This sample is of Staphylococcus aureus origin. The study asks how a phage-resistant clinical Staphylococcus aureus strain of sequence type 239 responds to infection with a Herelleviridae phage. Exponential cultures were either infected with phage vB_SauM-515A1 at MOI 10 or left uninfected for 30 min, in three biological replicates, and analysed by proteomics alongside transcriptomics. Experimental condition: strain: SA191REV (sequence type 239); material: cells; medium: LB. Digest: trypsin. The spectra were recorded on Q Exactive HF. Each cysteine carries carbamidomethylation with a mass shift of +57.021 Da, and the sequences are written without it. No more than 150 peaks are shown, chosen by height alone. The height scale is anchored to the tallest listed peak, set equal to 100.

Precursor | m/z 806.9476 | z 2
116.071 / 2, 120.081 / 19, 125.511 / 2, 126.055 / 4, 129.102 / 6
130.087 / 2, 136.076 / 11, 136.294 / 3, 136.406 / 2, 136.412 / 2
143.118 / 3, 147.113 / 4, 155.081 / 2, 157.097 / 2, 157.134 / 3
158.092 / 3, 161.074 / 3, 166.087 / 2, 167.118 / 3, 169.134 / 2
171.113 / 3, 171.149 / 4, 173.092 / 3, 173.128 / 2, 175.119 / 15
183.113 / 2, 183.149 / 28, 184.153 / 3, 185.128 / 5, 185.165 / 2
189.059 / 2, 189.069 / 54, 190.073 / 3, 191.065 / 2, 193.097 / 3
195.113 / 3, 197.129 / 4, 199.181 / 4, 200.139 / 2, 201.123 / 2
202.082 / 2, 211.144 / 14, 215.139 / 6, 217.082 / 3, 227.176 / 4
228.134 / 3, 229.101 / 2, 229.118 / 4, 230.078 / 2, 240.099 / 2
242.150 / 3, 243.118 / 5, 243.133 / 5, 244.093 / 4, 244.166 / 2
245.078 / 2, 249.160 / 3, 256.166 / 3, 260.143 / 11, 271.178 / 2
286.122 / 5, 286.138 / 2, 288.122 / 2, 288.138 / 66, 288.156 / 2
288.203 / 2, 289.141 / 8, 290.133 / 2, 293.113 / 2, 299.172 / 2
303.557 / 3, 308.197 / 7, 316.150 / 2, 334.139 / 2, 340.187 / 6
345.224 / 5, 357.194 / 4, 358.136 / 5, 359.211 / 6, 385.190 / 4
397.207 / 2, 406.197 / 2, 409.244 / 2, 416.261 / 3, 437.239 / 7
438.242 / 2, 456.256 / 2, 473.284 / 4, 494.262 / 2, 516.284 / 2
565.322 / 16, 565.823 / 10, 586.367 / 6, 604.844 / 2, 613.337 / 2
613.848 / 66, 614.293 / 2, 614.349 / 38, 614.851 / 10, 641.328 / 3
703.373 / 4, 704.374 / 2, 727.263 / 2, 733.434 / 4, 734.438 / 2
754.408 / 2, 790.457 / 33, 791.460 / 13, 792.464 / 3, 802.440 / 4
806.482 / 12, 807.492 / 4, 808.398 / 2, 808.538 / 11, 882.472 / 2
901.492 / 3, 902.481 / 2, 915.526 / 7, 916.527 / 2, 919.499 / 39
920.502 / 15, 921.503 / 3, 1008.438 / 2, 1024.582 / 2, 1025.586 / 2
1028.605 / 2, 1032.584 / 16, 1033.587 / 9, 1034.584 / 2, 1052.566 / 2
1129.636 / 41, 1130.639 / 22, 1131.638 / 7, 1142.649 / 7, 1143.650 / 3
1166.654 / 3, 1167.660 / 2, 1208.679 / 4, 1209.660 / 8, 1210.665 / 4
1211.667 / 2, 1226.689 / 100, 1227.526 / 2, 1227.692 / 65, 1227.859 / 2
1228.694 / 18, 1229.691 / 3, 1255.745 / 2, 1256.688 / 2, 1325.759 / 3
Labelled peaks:
y1: 175.12
y2: 288.20
y3: 345.22
y4: 473.28
y5: 586.37
y6: 733.43
y7: 790.46
y8: 919.50
y9: 1032.58
y10: 1129.64
y10^2: 565.32
y11: 1226.69
y11^2: 613.85
y12: 1325.76
b2: 189.07
b3: 288.14
y1-17: 158.09
y2-17: 271.18
y4-17: 456.26
y8-18: 901.49
y8-17: 902.48
y11-18: 1208.68
y11-17: 1209.66
y11-18^2: 604.84
a2: 161.07
a3: 260.14
internal GV-28: 129.10
internal GL-28: 143.12
internal GV: 157.10
internal PP-28: 167.12
internal VP-28: 169.13
internal GL: 171.11
internal PI-28: 183.15
internal PP: 195.11
internal VP: 197.13
internal PI: 211.14
internal IE-28: 215.14
internal LQ: 242.15
internal IE: 243.13
internal GVV: 256.17
internal LQG: 299.17
internal PPI: 308.20
internal EGF: 334.14
internal PIE: 340.19
internal PIEG: 397.21
internal PPIE: 437.24
internal PPIEG: 494.26
internal PPIEGF: 641.33
F immonium: 120.08
internal PI-28+i: 184.15
b2+i: 190.07
b3+i: 289.14
internal PPIE+i: 438.24
y10^2+i: 565.82
y11^2+i: 614.35
y11^2+2i: 614.85
y6+i: 734.44
y7+i: 791.46
y7+2i: 792.46
y8+i: 920.50
y8+2i: 921.50
y9+i: 1033.59
y9+2i: 1034.58
y10+i: 1130.64
y10+2i: 1131.64
y11-17+i: 1210.67
y11-17+2i: 1211.67
y11+i: 1227.69
y11+2i: 1228.69
y11+3i: 1229.69
Candidate: MGVVPPIEGFLQGLR
Est. probability: 99%
Theoretical neutral mass: 1611.8807 Da; Precursor error: -0.0 ppm; Share of listed intensity explained: 79%; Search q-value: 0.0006; Observed mass: 1611.881 Da; Termini: one end was not made by the enzyme; Residues whose order the peaks leave open: M1-G2